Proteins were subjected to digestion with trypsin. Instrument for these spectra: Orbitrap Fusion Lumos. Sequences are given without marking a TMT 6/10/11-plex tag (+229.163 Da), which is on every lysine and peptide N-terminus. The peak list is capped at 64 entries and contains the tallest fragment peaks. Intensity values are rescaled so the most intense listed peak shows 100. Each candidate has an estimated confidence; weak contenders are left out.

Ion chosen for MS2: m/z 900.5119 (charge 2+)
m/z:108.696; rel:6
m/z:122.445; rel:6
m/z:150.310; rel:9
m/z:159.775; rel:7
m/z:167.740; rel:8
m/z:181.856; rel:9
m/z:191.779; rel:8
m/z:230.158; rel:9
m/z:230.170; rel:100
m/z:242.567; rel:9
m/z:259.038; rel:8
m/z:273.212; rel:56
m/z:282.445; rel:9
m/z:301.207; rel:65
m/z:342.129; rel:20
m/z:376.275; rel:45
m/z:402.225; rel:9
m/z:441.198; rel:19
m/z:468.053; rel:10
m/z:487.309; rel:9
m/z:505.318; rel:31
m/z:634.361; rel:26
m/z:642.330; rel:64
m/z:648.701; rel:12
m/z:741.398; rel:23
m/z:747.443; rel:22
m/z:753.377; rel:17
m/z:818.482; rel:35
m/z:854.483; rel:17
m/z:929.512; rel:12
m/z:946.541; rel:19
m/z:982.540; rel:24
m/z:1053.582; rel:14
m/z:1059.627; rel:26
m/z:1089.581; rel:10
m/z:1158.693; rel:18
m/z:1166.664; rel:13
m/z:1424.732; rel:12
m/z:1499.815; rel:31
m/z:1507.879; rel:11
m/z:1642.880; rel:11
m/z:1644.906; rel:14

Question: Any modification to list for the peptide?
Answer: No, none to report.

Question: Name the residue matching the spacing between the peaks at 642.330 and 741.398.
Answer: A difference of 99.068 is observed; it matches valine (V), residue mass 99.068.

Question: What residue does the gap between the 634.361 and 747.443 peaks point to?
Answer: The spacing of 113.082 matches leucine or isoleucine (L/I), whose residue mass is 113.084.

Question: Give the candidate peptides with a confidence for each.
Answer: APEDVIQALEEK, probability 0.99

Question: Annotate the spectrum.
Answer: 376.275 [y1 +K], 505.318 [y2 +E], 634.361 [y3 +E], 747.443 [y4 +L], 818.482 [y5 +A], 946.541 [y6 +Q], 1059.627 [y7 +I], 1158.693 [y8 +V], 1499.815 [y11 +PED], 301.207 [b1 +A], 642.330 [b4 +PED], 741.398 [b5 +V], 854.483 [b6 +I], 982.540 [b7 +Q], 1053.582 [b8 +A], 1166.664 [b9 +L], 487.309 [y2-H2O], 929.512 [y6-NH3], 273.212 [a1], 342.129 [internal PED], 441.198 [internal PEDV], 230.170 [intact tag]

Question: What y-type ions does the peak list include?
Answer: y1, y2, y3, y4, y5, y6, y7, y8 and y11.

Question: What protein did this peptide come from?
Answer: U6 small nuclear RNA (adenine-(43)-N(6))-methyltransferase (A0A8C0NI52), residues 414 to 425; number of other genes with the same peptide: 2.

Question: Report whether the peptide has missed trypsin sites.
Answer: None present.